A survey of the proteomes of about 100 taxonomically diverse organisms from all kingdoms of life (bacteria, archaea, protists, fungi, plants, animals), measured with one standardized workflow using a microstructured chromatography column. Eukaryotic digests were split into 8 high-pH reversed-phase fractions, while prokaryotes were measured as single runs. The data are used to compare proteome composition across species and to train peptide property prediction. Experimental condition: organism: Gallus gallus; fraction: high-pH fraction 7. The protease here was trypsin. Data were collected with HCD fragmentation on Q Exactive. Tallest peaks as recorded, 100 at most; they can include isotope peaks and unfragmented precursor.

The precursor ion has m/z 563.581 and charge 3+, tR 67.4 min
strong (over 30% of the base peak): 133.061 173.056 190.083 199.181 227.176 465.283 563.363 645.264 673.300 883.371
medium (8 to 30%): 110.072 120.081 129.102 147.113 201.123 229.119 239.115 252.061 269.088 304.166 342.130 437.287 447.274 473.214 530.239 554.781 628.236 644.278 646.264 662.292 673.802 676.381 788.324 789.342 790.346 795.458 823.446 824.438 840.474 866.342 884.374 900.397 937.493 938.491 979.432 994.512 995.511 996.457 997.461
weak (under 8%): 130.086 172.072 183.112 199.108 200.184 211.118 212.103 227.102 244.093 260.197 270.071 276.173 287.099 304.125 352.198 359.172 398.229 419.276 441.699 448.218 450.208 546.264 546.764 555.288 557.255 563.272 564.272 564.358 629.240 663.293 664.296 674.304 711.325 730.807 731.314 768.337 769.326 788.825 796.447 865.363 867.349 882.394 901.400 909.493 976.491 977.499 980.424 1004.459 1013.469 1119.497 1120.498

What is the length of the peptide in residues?
14 amino acid residues.

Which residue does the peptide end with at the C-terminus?
Lysine, K.

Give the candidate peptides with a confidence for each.
* IDDPEDSKPEDWDK	very strong, 99%

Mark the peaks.
147.113: y1+
448.218: y3+
789.342: y6+
1004.459: y8+
1119.497: y9+
673.300: y11++
730.807: y12++
788.324: y13++
229.119: b2+
900.397: b8+
129.102: y1-H2O+
130.086: y1-NH3+
882.394: b8-H2O+
883.371: b8-NH3+
441.699: b8-H2O++
979.432: b9-H2O+
201.123: a2+
342.130: internal DPE
557.255: internal PEDSK
673.802: y11++ isotope
674.304: y11++ 2nd isotope
731.314: y12++ isotope
788.825: y13++ isotope
790.346: y6+ isotope
884.374: b8-NH3+ isotope
901.400: b8+ isotope
1120.498: y9+ isotope